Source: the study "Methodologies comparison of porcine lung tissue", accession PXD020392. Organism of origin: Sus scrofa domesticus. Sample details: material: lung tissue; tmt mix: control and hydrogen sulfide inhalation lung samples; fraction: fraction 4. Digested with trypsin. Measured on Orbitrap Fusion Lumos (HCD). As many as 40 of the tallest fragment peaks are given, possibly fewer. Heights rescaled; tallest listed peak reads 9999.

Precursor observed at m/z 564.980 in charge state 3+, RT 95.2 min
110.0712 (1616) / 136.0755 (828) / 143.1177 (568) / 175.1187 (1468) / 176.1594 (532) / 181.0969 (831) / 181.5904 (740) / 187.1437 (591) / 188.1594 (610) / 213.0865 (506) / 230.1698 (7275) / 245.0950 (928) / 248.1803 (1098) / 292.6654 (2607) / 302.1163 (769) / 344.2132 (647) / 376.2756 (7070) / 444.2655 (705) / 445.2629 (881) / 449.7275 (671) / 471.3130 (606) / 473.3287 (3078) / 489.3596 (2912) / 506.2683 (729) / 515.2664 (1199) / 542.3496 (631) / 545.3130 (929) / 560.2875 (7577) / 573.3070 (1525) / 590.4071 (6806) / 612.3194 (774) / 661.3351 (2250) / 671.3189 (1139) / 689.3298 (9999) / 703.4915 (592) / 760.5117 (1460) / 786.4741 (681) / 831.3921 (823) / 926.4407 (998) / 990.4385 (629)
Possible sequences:
#1 [TMT6plex]-NTDEPM[Oxidation]GITLK[TMT6plex] - near certain
Modifications: a TMT 6/10/11-plex tag on the N-terminus, oxidation on M6 and a TMT 6/10/11-plex tag on K11; Bonds covered: 9 of 10; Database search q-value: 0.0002; Residues the ladder does not order: P5-M6
Explained peaks: 230.1698 tag ion | 245.0950 int PM[Oxidation] | 302.1163 int PM[Oxidation]G | 344.2132 b1 | 376.2756 y1 | 445.2629 b2 | 489.3596 y2 | 560.2875 b3 | 590.4071 y3 | 661.3351 a4 | 671.3189 b4-H2O | 689.3298 b4 | 703.4915 y4 | 760.5117 y5 | 926.4407 b7-CH4SO | 990.4385 b7